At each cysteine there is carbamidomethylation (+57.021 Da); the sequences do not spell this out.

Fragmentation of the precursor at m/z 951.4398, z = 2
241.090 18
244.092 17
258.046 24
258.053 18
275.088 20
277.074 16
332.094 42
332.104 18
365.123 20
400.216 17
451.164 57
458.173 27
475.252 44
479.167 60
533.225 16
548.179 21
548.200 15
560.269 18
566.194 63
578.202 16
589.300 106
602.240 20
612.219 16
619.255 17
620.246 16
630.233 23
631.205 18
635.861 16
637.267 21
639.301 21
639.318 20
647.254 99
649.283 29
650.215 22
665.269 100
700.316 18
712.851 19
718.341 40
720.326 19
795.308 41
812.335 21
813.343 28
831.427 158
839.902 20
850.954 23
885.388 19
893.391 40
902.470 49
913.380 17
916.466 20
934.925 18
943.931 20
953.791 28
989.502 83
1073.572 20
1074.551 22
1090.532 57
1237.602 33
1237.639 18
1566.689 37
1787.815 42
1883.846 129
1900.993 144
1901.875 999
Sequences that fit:
1. NCGFSVFTSALENGGSVR: 0.99
Elemental formula: C80H124N24O28S
Calculated mass: 1900.8738 Da
Error: -4.6 ppm
Cleavages seen: 12 of 17
Neutral mass: 1900.865 Da
Residues whose order the peaks leave open: C2-G3, G14-R18
Annotated peaks:
y5: 475.252
y6: 589.300
y7: 718.341
y8: 831.427
y9: 902.470
y10: 989.502
y11: 1090.532
y12: 1237.602
y17: 1787.815
b3: 332.104
b4: 479.167
b5: 566.194
b6: 665.269
b7: 812.335
b8: 913.380
b2-NH3: 258.053
b5-H2O: 548.200
b6-H2O: 647.254
b7-NH3: 795.308
a6: 637.267
a8: 885.388
prec: 1901.875
int(CGF): 365.123

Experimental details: The proteins were cleaved with trypsin.